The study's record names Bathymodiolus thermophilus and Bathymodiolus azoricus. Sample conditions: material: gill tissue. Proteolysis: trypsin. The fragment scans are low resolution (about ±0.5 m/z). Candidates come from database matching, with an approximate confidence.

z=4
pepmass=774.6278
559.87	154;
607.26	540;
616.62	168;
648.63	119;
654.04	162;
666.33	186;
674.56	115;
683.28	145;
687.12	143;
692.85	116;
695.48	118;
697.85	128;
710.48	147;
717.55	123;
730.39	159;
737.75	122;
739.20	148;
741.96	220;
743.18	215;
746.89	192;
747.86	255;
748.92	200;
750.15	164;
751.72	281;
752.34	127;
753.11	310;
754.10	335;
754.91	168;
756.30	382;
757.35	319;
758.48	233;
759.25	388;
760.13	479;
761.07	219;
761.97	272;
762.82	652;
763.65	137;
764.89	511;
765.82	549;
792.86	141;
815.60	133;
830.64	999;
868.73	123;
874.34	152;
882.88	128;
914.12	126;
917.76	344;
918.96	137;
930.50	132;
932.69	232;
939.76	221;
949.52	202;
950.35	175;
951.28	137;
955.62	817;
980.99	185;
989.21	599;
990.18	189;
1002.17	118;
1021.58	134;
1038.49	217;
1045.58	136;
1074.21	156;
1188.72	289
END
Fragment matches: 559.87 b10^2+ | 607.26 y5 | 666.33 b12^2+ | 830.64 b23^3+ | 882.88 y16^2+ | 932.69 y17^2+ | 939.76 b17^2+ | 949.52 y8 | 955.62 b26^3+ | 989.21 b18^2+ | 1038.49 b19^2+ | 1074.21 b20^2+ | 1188.72 b22^2+
Sequence: DSKGDFIQNLNVDSDKTVVADNLDM[Oxidation]IGR (99%)
PTMs: oxidation on M25
Formula: C129H211N37O49S
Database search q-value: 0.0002
Neutral mass: 3094.482 Da
Order not fixed by the main ion series: D1-L10, D13-T17, D21-N22, D24-I26, G27-R28